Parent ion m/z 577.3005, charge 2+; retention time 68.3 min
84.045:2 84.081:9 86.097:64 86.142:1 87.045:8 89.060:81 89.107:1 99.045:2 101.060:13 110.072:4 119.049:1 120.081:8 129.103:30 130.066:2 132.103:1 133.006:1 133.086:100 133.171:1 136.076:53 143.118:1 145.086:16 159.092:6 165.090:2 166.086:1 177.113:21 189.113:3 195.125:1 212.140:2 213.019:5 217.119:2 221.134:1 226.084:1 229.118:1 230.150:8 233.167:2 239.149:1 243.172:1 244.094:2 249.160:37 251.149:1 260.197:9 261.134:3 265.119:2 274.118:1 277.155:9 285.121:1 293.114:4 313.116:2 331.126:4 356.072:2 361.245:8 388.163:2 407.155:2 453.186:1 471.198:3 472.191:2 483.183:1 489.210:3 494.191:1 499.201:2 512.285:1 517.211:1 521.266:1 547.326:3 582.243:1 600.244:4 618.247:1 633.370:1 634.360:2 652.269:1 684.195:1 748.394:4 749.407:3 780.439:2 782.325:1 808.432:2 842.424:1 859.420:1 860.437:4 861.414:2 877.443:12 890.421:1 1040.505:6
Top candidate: IYENSWTKL
Assignment confidence: high, 99%
Alternatives: none found
PTMs: none | Mass error: +4.3 ppm | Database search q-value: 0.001 | Protein's organism: Homo sapiens | Neutral mass: 1152.586 Da | Stretches of unproven order: none
Matched peaks: 86.097 (Imm-L/I), 136.076 (Imm-Y), 249.160 (a2), 877.443 (y7), 84.081 (Imm-K-17), 260.197 (y2), 277.155 (b2), 361.245 (y3), 1040.505 (y8), 159.092 (Imm-W), 748.394 (y6), 331.126 (internal-ENS), 547.326 (y4), 489.210 (internal-NSWT), 313.116 (internal-ENS-18), 634.360 (y5), 388.163 (internal-NSW), 84.045 (Imm-E-18), 407.155 (internal-YEN), 243.172 (y2-17), 132.103 (y1), 494.191 (internal-YENS)

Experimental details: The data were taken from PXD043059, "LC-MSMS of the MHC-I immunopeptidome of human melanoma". Organism(s): Homo sapiens. The sample: extract: MHC class I immunoprecipitated peptides. These are peptides measured without any protease digest. Mass spectrometer used: orbitrap.